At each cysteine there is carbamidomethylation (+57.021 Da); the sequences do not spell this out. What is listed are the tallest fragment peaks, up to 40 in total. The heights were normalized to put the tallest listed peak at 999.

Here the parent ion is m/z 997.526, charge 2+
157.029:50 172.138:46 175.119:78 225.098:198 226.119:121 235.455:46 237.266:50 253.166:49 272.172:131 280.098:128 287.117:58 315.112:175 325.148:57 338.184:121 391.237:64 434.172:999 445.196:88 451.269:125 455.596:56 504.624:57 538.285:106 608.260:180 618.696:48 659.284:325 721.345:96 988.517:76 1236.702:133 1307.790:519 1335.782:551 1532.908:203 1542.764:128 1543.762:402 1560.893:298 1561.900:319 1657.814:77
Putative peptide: LRPLLSQLGGNSVPQPGCT (confidence 60%)
Measured neutral mass: 1993.037 Da
Peak identities:
226.119  int. PQ
253.166  b2-NH3
280.098  y2
315.112  int. PGC
434.172  y4
659.284  y6
1236.702  b12
1307.790  a13
1335.782  b13
1560.893  b15
1561.900  b15 13C

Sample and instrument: The sample was obtained from Homo sapiens. Sample conditions: material: retinal pigment epithelium, organelle-enriched fraction; clinical group: early AMD (Minnesota Grading System stage 2). Peptides were generated by digestion with trypsin. These spectra were measured on Orbitrap Fusion Lumos.